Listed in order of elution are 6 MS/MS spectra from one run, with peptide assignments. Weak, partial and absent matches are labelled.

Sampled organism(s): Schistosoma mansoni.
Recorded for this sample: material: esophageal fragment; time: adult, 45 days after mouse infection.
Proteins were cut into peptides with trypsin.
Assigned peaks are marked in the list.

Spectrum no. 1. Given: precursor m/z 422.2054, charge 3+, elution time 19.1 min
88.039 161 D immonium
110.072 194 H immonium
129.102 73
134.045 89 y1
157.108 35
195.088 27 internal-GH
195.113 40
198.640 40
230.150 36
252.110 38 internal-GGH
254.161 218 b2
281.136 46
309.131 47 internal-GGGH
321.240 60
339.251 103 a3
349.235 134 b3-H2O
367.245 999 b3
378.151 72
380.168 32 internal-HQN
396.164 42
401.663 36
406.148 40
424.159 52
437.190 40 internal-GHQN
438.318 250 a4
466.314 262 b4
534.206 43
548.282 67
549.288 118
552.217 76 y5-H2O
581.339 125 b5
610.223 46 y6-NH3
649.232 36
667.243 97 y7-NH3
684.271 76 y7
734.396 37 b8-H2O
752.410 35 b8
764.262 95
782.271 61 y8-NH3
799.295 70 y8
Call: RPLVN(deam)GGGHQND
Estimated confidence: very high, 99%
Formula: C51H81N19O19; Order taken from the database: R1-P2, H9-N11

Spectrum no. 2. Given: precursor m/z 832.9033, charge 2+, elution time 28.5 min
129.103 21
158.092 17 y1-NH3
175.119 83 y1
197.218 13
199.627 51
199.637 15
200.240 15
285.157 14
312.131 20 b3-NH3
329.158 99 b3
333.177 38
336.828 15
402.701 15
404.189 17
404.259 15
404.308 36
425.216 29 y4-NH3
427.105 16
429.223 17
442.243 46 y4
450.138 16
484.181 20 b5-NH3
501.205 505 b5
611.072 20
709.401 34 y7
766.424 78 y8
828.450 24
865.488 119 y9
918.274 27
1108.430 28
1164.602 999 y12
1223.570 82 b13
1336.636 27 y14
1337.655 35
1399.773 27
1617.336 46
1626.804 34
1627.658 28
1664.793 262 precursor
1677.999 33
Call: GDRGDP(ox)GEVGPLGPP(ox)GR
Estimated confidence: moderate, 70%
Runners-up: something else (very low, 30%)

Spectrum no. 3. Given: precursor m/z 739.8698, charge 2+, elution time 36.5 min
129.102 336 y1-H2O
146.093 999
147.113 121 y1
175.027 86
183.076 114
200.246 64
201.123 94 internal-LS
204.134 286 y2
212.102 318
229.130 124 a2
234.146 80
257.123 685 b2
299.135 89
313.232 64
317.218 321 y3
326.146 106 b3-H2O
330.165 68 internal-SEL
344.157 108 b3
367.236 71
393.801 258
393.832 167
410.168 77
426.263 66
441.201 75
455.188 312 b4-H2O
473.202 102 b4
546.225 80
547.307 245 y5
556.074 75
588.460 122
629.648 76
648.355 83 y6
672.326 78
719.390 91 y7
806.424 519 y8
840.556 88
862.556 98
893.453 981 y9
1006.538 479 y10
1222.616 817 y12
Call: (cam)-AQSELSSATTELGK
Estimated confidence: moderate, 65%
Runners-up: something else (very low, 35%)

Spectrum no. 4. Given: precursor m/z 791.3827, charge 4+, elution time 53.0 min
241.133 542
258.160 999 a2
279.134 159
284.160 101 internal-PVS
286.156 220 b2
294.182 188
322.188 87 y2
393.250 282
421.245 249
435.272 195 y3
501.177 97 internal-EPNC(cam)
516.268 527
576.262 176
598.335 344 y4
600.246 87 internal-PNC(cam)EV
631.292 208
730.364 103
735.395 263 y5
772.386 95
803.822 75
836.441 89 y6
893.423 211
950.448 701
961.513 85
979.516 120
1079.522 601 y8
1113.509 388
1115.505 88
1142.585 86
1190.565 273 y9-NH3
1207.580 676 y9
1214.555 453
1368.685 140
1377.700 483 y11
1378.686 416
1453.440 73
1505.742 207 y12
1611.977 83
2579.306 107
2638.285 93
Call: WVPVSSGSKEPNC(cam)EVQGLQENTHYLFR picked at isotope +1
Estimated confidence: moderate, 75%
Runners-up: WVPVSSGSKEPN(deam)C(cam)EVQGLQENTHYLFR (very low, 10%)
The extra dalton could be deamidation or an isotope peak.

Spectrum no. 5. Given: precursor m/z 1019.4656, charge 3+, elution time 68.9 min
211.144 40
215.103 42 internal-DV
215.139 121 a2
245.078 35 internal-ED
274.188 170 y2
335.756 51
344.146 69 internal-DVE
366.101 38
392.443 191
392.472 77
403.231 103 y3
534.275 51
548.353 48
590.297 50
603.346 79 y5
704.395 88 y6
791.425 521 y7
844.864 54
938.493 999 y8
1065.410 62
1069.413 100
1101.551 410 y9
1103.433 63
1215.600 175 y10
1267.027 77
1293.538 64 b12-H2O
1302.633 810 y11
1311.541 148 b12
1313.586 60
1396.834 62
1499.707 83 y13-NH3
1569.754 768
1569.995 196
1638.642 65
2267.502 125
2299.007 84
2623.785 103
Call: EIDNESHNSGLDVEDVSNYFSTSLEVR picked at isotope +1
Estimated confidence: high, 90%
Formula: C128H195N35O52; Order taken from the database: E1-D12, V13-V16, S23-L24, V26-R27

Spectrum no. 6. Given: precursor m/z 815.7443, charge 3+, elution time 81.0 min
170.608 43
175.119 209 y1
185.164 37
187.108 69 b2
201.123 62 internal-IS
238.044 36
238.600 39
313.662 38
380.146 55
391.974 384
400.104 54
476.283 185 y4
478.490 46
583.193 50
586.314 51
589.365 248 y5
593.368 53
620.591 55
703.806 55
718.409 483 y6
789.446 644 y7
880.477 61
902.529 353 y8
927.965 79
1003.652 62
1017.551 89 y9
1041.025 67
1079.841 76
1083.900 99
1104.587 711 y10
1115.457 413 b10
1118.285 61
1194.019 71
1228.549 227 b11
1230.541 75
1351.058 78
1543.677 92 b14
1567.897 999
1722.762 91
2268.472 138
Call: VSYELQNSGDLISDIAEISTIR with a sodium ion in place of a proton (+21.982 Da) (unlocalised)
Estimated confidence: high, 90%